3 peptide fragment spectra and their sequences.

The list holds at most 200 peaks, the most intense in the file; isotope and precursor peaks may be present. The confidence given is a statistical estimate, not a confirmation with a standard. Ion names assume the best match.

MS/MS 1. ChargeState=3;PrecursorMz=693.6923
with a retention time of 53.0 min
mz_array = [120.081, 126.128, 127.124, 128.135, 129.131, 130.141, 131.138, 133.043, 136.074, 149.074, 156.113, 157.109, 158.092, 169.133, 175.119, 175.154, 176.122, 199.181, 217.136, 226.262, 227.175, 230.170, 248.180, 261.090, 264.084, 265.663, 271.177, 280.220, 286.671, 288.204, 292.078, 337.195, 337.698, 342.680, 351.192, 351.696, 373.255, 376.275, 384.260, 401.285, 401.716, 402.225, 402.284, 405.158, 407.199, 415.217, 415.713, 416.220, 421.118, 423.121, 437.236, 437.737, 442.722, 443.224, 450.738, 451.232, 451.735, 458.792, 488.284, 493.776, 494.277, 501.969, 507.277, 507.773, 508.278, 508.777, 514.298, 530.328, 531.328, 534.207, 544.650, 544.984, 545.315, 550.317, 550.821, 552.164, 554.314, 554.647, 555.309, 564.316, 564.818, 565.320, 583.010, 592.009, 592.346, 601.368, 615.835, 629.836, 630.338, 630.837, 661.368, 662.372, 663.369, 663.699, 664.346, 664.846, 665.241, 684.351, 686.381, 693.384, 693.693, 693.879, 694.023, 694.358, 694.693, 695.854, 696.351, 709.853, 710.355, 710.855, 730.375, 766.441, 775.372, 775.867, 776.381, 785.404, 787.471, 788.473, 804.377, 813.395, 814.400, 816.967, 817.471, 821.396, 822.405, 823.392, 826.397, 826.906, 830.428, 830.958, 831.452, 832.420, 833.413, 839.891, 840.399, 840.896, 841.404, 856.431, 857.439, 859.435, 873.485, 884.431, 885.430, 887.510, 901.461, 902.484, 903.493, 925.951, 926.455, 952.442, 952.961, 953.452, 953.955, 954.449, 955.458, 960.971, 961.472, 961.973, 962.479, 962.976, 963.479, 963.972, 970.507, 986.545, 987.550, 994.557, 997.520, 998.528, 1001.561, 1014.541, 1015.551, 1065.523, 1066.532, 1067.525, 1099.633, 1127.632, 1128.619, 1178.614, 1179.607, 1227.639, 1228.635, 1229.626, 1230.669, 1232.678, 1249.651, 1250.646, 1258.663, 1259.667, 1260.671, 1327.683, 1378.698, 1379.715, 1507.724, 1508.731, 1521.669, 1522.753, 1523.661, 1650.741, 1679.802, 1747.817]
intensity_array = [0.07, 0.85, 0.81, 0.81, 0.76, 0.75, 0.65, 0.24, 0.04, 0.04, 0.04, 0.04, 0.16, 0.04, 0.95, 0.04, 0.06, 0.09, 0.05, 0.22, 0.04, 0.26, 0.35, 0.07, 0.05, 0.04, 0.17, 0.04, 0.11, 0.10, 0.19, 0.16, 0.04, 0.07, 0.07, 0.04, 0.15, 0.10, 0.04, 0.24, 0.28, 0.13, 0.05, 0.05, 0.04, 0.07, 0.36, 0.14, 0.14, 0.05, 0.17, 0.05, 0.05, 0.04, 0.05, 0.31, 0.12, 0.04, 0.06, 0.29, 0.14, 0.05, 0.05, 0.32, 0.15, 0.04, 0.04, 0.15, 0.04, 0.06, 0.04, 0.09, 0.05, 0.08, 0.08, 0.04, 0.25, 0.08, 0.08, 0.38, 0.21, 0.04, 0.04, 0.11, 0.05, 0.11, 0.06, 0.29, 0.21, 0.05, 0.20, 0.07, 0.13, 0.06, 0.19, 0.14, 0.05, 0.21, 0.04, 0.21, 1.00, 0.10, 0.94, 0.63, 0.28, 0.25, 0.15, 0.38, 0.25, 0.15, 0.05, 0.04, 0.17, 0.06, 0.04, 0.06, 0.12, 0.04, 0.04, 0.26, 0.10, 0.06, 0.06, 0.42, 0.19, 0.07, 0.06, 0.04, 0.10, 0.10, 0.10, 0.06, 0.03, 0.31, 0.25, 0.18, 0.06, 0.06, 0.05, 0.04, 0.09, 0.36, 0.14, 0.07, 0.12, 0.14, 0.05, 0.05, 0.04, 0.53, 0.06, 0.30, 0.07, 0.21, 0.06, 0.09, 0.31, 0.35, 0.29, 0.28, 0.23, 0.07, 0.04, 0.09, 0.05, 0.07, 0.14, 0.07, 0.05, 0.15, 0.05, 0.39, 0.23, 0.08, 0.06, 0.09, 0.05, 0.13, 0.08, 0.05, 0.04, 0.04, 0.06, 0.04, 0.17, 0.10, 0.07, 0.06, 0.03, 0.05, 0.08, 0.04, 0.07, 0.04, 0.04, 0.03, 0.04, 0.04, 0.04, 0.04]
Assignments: y1 = 175.12, y2 = 288.20, y3 = 401.29, y4 = 530.33, y5 = 661.37, y6 = 821.40, y7 = 952.44, y8 = 1065.52, y9 = 1178.61, y10 = 1249.65, y11 = 1378.70, y12 = 1507.72, y13++ = 832.42, b3++ = 286.67, b4++ = 351.19, b5 = 830.43, b5++ = 415.71, b6 = 901.46, b6++ = 451.23, b7 = 1014.54, b7++ = 507.77, b8 = 1127.63, b8++ = 564.32, b9 = 1258.66, b9++ = 629.84, b10++ = 709.85, b11++ = 775.37, b12++ = 839.89, y1-H2O = 157.11, y1-NH3 = 158.09, y2-NH3 = 271.18, y3-NH3 = 384.26, y6-NH3 = 804.38, b3-NH3 = 555.31, b4-NH3 = 684.35, b4-NH3++ = 342.68, b5-NH3 = 813.40, b5-NH3++ = 407.20, b6-NH3 = 884.43, b6-NH3++ = 442.72, b7-NH3 = 997.52, a7 = 986.55, a8 = 1099.63, a9 = 1230.67, parent+++ = 693.69, internal IL-CO = 199.18, internal IL = 227.18, internal ME = 261.09, internal MC[Carbamidomethyl]-CO = 264.08, internal MC[Carbamidomethyl] = 292.08, internal C[Carbamidomethyl]ME = 421.12, internal MC[Carbamidomethyl]M = 423.12, internal C[Carbamidomethyl]MEI = 534.21, internal MC[Carbamidomethyl]ME = 552.16, imm C(cam) = 133.04, cleaved tag = 230.17, reporter ion = 126.13, reporter ion = 127.12, reporter ion = 128.14, reporter ion = 129.13, reporter ion = 130.14, reporter ion = 131.14, y1 isotope = 176.12, b4++ isotope = 351.70, b6-NH3++ isotope = 443.22, b6++ isotope = 451.74, b7++ isotope = 508.28, b7++ 2nd isotope = 508.78, y4 isotope = 531.33, b8++ isotope = 564.82, b8++ 2nd isotope = 565.32, b9++ isotope = 630.34, b9++ 2nd isotope = 630.84, y5 isotope = 662.37, parent+++ isotope = 694.02, parent+++ 2nd isotope = 694.36, parent+++ 3rd isotope = 694.69, b10++ isotope = 710.36, b10++ 2nd isotope = 710.86, b11++ isotope = 775.87, b5-NH3 isotope = 814.40, y6 isotope = 822.41, b12++ isotope = 840.40, b12++ 2nd isotope = 840.90, b12++ 3rd isotope = 841.40, b6-NH3 isotope = 885.43, y7 isotope = 953.45, y7 2nd isotope = 954.45, y7 3rd isotope = 955.46, a7 isotope = 987.55, b7-NH3 isotope = 998.53, b7 isotope = 1015.55, y8 isotope = 1066.53, y9 isotope = 1179.61, y10 isotope = 1250.65, b9 isotope = 1259.67, b9 2nd isotope = 1260.67, y12 isotope = 1508.73
Rank 1: [TMT6plex]-GEREEAILMC[Carbamidomethyl]MEIIR (0.99)
Cleavages seen: 13 of 14
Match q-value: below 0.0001

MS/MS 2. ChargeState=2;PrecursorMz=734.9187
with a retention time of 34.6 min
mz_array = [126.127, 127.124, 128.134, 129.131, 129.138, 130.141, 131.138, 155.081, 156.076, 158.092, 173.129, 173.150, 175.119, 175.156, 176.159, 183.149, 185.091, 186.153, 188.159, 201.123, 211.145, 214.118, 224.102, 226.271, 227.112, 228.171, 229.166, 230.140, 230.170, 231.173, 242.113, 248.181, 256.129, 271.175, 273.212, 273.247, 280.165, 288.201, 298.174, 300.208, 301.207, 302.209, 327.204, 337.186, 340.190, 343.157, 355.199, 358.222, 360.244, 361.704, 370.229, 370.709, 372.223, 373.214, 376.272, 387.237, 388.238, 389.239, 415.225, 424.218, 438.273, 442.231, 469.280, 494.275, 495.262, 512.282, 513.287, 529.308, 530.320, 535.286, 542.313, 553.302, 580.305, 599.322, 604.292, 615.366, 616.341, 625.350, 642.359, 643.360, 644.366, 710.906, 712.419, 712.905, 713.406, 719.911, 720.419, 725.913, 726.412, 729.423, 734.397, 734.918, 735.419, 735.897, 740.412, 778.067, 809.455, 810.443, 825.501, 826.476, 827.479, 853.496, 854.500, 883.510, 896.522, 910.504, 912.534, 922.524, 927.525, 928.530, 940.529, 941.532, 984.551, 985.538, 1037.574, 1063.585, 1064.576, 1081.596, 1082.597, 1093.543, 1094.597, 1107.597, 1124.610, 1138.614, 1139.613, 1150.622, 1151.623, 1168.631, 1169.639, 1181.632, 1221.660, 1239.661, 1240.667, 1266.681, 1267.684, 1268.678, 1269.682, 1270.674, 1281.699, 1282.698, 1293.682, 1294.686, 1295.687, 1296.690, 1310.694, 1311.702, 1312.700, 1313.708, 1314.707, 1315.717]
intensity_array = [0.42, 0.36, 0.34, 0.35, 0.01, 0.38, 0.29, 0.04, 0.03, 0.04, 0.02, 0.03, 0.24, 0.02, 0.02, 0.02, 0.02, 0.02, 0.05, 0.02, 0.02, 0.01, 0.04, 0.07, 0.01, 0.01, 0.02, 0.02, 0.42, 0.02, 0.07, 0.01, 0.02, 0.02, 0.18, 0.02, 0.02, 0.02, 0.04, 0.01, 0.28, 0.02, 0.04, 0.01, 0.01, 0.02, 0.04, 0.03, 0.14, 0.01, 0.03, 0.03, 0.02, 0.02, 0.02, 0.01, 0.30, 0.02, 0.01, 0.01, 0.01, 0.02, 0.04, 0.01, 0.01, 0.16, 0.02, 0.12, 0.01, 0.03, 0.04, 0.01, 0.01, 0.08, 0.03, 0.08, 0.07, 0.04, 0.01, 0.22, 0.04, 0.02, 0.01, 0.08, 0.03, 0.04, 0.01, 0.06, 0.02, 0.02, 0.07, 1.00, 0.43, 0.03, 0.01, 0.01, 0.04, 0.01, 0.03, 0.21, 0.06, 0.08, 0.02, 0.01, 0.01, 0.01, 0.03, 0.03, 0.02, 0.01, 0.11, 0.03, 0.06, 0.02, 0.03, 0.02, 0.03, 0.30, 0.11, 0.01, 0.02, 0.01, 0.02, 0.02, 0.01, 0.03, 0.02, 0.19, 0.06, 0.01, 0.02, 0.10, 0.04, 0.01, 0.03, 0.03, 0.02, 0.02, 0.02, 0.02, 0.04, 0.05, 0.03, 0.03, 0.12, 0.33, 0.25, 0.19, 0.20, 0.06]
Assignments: y1 = 175.12, y2 = 288.20, y5 = 529.31, y6 = 616.34, y7 = 729.42, y8 = 826.48, y9 = 927.53, y10 = 984.55, y11 = 1081.60, y12 = 1168.63, b1 = 301.21, b2 = 388.24, b4 = 542.31, b5 = 643.36, b6 = 740.41, b7 = 853.50, b8 = 940.53, b9 = 1037.57, b10 = 1094.60, b11 = 1181.63, y1-NH3 = 158.09, y2-NH3 = 271.18, y4-NH3 = 415.23, y5-NH3 = 512.28, y8-NH3 = 809.46, y9-NH3 = 910.50, y11-H2O = 1063.59, y11-NH3 = 1064.58, y12-H2O = 1150.62, b2-H2O = 370.23, b5-H2O = 625.35, b8-H2O = 922.52, a1 = 273.21, a2 = 360.24, a5 = 615.37, a6 = 712.42, a7 = 825.50, a8 = 912.53, parent-H2O++ = 725.91, parent++ = 734.92, internal PG = 155.08, internal LS-CO = 173.13, internal PL-CO = 183.15, internal SP = 185.09, internal LS = 201.12, internal PL = 211.15, internal SPG-H2O = 224.10, internal SPG = 242.11, internal PGT = 256.13, internal PLS-H2O = 280.17, internal PLS = 298.17, internal LSPG = 355.20, cleaved tag = 230.17, reporter ion = 126.13, reporter ion = 127.12, reporter ion = 128.13, reporter ion = 129.13, reporter ion = 129.14, reporter ion = 130.14, reporter ion = 131.14, cleaved tag isotope = 231.17, b1 isotope = 302.21, b2 isotope = 389.24, y5-NH3 isotope = 513.29, b5 isotope = 644.37, parent-H2O++ isotope = 726.41, parent++ isotope = 735.42, y8 isotope = 827.48, b7 isotope = 854.50, y9 isotope = 928.53, b8 isotope = 941.53, y11 isotope = 1082.60, y12-H2O isotope = 1151.62, y12 isotope = 1169.64
Rank 1: [TMT6plex]-ASPGTPLSPGSLR (0.99)
Cleavages seen: 12 of 12
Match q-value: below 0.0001

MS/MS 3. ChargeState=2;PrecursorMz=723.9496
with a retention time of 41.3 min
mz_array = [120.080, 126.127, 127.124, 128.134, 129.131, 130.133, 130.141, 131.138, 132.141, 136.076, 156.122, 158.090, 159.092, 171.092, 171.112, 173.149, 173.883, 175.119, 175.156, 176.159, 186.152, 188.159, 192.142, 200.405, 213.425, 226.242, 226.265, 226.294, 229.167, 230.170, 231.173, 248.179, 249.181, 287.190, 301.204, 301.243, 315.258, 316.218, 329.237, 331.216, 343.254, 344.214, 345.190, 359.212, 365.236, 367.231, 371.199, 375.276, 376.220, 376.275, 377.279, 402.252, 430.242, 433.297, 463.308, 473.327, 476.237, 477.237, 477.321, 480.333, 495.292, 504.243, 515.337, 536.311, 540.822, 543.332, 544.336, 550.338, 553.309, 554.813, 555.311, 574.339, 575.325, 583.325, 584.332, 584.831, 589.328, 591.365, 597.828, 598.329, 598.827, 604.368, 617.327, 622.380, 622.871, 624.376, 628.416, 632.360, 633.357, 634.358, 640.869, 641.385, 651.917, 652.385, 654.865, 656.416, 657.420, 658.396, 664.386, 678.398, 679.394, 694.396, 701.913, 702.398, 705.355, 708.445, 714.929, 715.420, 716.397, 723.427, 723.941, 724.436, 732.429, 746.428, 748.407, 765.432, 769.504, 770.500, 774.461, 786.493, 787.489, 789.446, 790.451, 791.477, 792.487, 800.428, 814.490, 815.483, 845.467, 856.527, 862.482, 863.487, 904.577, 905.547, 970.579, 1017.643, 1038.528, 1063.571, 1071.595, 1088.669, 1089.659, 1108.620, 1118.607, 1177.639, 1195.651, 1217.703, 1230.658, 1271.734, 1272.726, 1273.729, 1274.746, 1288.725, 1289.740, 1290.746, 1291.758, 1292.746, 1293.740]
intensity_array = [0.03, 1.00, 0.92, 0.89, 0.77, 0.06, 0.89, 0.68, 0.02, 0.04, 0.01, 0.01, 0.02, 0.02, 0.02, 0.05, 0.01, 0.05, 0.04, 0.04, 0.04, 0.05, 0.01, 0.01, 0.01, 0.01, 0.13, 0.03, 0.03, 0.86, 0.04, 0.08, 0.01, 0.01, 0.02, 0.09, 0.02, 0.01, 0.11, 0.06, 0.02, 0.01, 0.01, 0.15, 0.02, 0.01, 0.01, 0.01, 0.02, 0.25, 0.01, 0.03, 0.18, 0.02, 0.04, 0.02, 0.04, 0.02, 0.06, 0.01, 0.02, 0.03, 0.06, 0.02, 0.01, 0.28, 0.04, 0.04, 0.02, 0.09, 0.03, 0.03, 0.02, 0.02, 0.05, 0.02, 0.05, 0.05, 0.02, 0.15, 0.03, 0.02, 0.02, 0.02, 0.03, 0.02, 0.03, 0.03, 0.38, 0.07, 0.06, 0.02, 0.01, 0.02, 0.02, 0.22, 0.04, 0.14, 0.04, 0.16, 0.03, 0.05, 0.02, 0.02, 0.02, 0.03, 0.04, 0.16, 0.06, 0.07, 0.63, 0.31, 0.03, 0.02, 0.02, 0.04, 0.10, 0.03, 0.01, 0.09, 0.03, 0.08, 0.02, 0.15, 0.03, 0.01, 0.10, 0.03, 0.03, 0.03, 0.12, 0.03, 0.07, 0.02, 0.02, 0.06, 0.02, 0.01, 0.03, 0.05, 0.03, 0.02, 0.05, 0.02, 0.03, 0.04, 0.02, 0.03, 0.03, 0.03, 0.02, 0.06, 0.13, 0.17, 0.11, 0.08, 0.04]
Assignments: y1 = 376.28, y2 = 477.32, y3 = 591.37, y4 = 678.40, y5 = 791.48, y6 = 904.58, y7 = 1017.64, y8 = 1088.67, b1 = 359.21, b2 = 430.24, b3 = 543.33, b4 = 656.42, b5 = 769.50, b6 = 856.53, b7 = 970.58, y3-NH3 = 574.34, y5-NH3 = 774.46, a1 = 331.22, a2 = 402.25, a3 = 515.34, parent-H2O++ = 714.93, cleaved tag = 230.17, reporter ion = 126.13, reporter ion = 127.12, reporter ion = 128.13, reporter ion = 129.13, reporter ion = 130.13, reporter ion = 130.14, reporter ion = 131.14, reporter ion isotope = 132.14, cleaved tag isotope = 231.17, y1 isotope = 377.28, b3 isotope = 544.34, b4 isotope = 657.42, b5 isotope = 770.50, y5 isotope = 792.49
Rank 1: [TMT6plex]-EALIISNTK[TMT6plex] (0.99)
Cleavages seen: 8 of 8
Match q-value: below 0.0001

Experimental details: Source species: Homo sapiens. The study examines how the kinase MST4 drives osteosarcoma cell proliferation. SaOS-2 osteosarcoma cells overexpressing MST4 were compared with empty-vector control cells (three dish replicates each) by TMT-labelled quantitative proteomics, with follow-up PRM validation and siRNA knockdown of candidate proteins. Sample conditions: strain: SaOS-2; material: osteosarcoma cells; tmt mix: MST4 overexpression and empty vector control, three replicates each. Digestion: trypsin. The peptide ions were fragmented by HCD; the mass spectrometer was Orbitrap Fusion.